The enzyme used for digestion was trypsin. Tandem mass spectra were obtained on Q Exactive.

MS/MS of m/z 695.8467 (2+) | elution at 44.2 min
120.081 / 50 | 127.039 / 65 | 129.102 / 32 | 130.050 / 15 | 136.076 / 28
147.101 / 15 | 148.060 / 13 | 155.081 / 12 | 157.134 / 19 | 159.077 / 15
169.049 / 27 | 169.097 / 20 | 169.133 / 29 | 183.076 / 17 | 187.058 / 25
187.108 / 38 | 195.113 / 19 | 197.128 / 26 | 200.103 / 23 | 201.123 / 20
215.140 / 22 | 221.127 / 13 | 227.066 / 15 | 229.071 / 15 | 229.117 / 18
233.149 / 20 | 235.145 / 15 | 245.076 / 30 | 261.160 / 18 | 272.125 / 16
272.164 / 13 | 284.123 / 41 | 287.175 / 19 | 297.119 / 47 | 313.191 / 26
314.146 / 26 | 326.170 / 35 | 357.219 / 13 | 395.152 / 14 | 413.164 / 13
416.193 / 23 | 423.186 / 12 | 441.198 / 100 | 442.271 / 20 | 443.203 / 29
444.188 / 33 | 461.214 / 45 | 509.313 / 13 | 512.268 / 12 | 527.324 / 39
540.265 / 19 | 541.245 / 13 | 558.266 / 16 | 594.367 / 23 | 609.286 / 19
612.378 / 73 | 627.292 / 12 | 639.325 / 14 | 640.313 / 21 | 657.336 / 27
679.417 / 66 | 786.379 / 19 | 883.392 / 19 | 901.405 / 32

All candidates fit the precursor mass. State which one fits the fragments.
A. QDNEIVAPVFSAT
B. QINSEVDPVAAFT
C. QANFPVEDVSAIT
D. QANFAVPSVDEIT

Choice C, QANFPVEDVSAIT.

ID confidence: high
Fragment matches:
y2 233.149
b2 200.103
b3 314.146
b4 461.214
b5 558.266
b6 657.336
b7 786.379
b8 901.405
y2-H2O 215.140
b2-NH3 183.076
b3-NH3 297.119
b4-H2O 443.203
b4-NH3 444.188
b5-NH3 541.245
b6-H2O 639.325
b6-NH3 640.313
b8-H2O 883.392
internal-PVE 326.170
internal-PVED 441.198
internal-PVEDV 540.265
immonium F 120.081